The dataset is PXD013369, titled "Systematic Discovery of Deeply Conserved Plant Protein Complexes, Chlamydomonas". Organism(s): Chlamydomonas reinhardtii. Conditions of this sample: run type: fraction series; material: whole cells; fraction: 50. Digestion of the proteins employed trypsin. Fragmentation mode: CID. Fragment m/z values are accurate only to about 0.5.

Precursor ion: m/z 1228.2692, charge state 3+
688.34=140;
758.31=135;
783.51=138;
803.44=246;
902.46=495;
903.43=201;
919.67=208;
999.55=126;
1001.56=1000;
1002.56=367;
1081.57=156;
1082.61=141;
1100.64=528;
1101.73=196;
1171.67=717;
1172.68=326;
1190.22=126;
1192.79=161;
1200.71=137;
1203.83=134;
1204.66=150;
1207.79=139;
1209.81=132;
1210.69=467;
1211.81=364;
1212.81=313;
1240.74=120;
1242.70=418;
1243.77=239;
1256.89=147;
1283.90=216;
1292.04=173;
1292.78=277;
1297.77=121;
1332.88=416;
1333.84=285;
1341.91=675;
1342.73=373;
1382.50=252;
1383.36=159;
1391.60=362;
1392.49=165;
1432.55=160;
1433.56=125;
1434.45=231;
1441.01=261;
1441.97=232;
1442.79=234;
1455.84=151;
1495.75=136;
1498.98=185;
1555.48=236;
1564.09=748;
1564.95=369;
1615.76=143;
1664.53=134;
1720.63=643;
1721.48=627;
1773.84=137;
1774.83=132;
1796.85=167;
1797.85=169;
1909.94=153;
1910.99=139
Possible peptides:
* AGEVSLPYPKPEANDLDLGTC[Carbamidomethyl]NVAAVVVDNQSDPK - 0.99
Mods: carbamidomethylation on C21
Matched intensity: 58%
Cleavages seen: 15 of 34
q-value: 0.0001
Source protein: ACT domain-containing protein (CHLRE_13g571300v5, A0A2K3CZS3)
Residues: 38-72
Species: Chlamydomonas reinhardtii
Observed mass: 3681.786 Da
Peak labels: 688.34 y6+, 803.44 y7+ +D, 902.46 y8+ +V, 1001.56 y9+ +V, 1100.64 y10+ +V, 1171.67 y11+ +A, 1242.70 y12+ +A, 1455.84 y14+ +NV, 1615.76 y15+ +C[Carbamidomethyl], 1773.84 y17+ +GT, 1564.09 y29++, 1204.66 y34+++, 1796.85 b17+, 1909.94 b18+ +L, 1256.89 b24++, 1292.04 b25++ +A, 1391.60 b27++ +VV, 1441.01 b28++ +V, 1555.48 b30++ +DN, 1720.63 b33++ +QSD, 1332.88 b26-H2O++, 1382.50 b27-H2O++, 1240.74 a12+, 1341.91 b26++ or y13+, 903.43 y8+ iso1, 1002.56 y9+ iso1, 1101.73 y10+ iso1, 1243.77 y12+ iso1, 1774.83 y17+ iso1, 1797.85 b17+ iso1, 1910.99 b18+ iso1